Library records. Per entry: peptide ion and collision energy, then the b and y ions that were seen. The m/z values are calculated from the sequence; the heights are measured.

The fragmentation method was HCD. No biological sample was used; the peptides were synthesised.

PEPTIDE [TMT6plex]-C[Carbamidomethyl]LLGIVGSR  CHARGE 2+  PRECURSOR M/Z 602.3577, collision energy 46
175.119 46 "y1"
262.151 6 "y2"
319.172 11 "y3"
390.201 66 "b1"
418.241 9 "y4"
503.285 38 "b2"
531.325 3 "y5"
588.346 17 "y6"
616.369 28 "b3"
673.390 100 "b4"
701.430 11 "y7"
786.474 18 "b5"
814.515 11 "y8"
885.543 3 "b6"

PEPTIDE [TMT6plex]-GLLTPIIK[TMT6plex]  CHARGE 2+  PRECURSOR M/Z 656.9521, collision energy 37
287.192 21 "b1"
350.252 1 "y4++"
376.276 47 "y1"
400.276 48 "b2"
489.360 30 "y2"
513.360 56 "b3"
602.444 5 "y3"
614.407 70 "b4"
699.497 100 "y4"
711.460 1 "b5"
800.544 29 "y5"
824.544 19 "b6"
913.628 14 "y6"
937.628 12 "b7"
1026.712 4 "y7"

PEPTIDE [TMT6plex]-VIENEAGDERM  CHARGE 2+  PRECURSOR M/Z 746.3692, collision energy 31
150.058 1 "y1"
306.159 13 "y2"
329.239 27 "b1"
435.202 100 "y3"
442.323 13 "b2"
571.365 13 "b3"
607.250 2 "y5"
671.844 13 "b10++"
678.288 12 "y6"
685.408 6 "b4"
807.330 1 "y7"
814.451 14 "b5"
885.488 7 "b6"
921.373 5 "y8"
942.509 3 "b7"
1050.416 5 "y9"
1057.536 36 "b8"
1163.500 10 "y10"
1186.579 3 "b9"

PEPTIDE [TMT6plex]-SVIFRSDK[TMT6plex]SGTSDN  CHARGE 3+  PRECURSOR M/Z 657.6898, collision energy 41
133.061 44 "y1"
248.088 16 "y2"
317.202 59 "b1"
335.120 6 "y3"
416.271 98 "b2"
416.766 26 "b5++"
436.167 3 "y4"
460.282 7 "b6++"
517.795 94 "b7++"
529.355 100 "b3"
676.423 24 "b4"
827.934 4 "y13++"
937.479 10 "y7"
1034.583 9 "b7"
1139.538 3 "y9"

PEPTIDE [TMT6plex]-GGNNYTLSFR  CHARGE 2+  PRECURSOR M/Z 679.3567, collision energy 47
175.119 71 "y1"
287.192 15 "b1"
322.187 11 "y2"
344.213 16 "b2"
409.219 8 "y3"
458.256 37 "b3"
522.303 6 "y4"
572.299 100 "b4"
623.351 4 "y5"
735.362 25 "b5"
786.414 4 "y6"
836.410 12 "b6"

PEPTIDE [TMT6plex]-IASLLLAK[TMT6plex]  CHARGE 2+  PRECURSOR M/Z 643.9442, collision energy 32
343.254 93 "b1"
376.276 60 "y1"
414.291 57 "b2"
447.313 80 "y2"
501.323 44 "b3"
560.397 74 "y3"
614.407 64 "b4"
673.481 67 "y4"
727.492 81 "b5"
786.565 22 "y5"
840.576 54 "b6"
873.597 56 "y6"
911.613 30 "b7"
944.634 100 "y7"

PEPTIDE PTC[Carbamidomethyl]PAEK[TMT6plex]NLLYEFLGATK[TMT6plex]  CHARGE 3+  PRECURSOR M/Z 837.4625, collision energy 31
199.108 8 "b2"
359.138 14 "b3"
376.276 28 "y1"
477.323 24 "y2"
507.268 6 "b7++"
548.361 18 "y3"
564.289 5 "b8++"
605.382 100 "y4"
620.831 18 "b9++"
677.374 14 "b10++"
718.466 44 "y5"
758.905 8 "b11++"
823.427 26 "b12++"
865.534 29 "y6"
896.961 15 "b13++"
928.058 4 "y12++"
953.503 5 "b14++"
992.580 5 "y13++"
994.577 21 "y7"
1013.529 5 "b7"
1028.098 5 "y14++"
1076.625 32 "y15++"
1156.640 10 "y16++"
1157.640 36 "y8"
1207.164 3 "y17++"
1240.656 4 "b9"
1270.724 10 "y9"
1353.740 5 "b10"

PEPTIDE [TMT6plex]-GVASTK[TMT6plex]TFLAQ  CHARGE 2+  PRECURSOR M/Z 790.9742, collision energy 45
147.076 7 "y1"
287.192 100 "b1"
386.260 92 "b2"
457.297 74 "b3"
501.821 32 "b6++"
544.329 50 "b4"
552.345 38 "b7++"
625.879 24 "b8++"
645.377 29 "b5"
682.421 7 "b9++"
936.572 4 "y6"

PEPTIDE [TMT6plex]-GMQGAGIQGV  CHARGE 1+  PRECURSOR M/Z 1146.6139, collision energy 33
287.192 17 "b1"
303.166 5 "y3"
418.232 36 "b2"
546.291 54 "b3"
603.312 43 "b4"
674.349 57 "b5"
729.389 3 "y8"
731.371 100 "b6"
844.455 72 "b7"
972.513 54 "b8"
1029.535 16 "b9"

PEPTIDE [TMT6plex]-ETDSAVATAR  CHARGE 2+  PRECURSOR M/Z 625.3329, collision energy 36
175.119 70 "y1"
246.156 7 "y2"
347.204 5 "y3"
359.213 31 "b1"
460.260 7 "b2"
517.309 7 "y5"
575.287 55 "b3"
588.346 7 "y6"
662.319 25 "b4"
675.378 97 "y7"
733.357 100 "b5"
790.405 15 "y8"
832.425 66 "b6"
891.453 57 "y9"
903.462 47 "b7"
1004.510 16 "b8"

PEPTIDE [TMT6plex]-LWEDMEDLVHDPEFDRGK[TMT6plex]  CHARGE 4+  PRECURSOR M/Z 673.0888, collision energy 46
295.203 22 "y3++"
343.254 41 "b1"
352.716 2 "y4++"
376.276 8 "y1"
426.250 12 "y5++"
433.297 20 "y2"
443.896 1 "y9+++"
490.772 2 "y6++"
529.334 19 "b2"
539.298 100 "y7++"
589.398 4 "y3"
596.812 4 "y8++"
658.376 17 "b3"
665.341 5 "y9++"
714.875 2 "y10++"
773.403 68 "b4"
851.494 2 "y5"
904.444 12 "b5"
1033.486 4 "b6"
1077.589 10 "y7"
1148.513 19 "b7"
1261.597 2 "b8"

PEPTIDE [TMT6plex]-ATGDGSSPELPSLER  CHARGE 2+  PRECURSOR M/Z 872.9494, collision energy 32
175.119 55 "y1"
301.207 45 "b1"
304.162 5 "y2"
402.255 21 "b2"
417.246 4 "y3"
459.276 8 "b3"
504.278 3 "y4"
574.303 100 "b4"
601.330 37 "y5"
631.325 8 "b5"
714.414 51 "y6"
718.357 18 "b6"
805.389 39 "b7"
843.457 2 "y7"
902.442 1 "b8"
940.510 27 "y8"
1027.542 10 "y9"
1031.484 52 "b9"
1114.574 5 "y10"
1144.568 35 "b10"
1171.595 71 "y11"
1286.622 5 "y12"
1328.653 3 "b12"
1343.644 14 "y13"
1441.737 2 "b13"
1444.691 22 "y14"
1570.780 11 "b14"

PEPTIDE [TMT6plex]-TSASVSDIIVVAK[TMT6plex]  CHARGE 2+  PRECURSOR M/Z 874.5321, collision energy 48
331.218 34 "b1"
376.276 34 "y1"
418.250 43 "b2"
447.313 32 "y2"
489.287 43 "b3"
546.381 16 "y3"
576.319 53 "b4"
645.450 9 "y4"
675.387 17 "b5"
758.534 3 "y5"
762.419 9 "b6"
877.446 100 "b7"
990.531 17 "b8"
1103.615 7 "b9"
1202.683 2 "b10"

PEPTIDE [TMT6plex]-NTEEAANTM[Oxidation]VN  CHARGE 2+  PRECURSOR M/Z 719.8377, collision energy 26
133.061 12 "y1"
232.129 41 "y2"
379.165 14 "y3"
480.212 12 "y4"
574.303 8 "b3"
703.346 27 "b4"
774.383 58 "b5"
845.420 100 "b6"
959.463 92 "b7"
1060.511 51 "b8"
1207.546 69 "b9"
1306.615 7 "b10"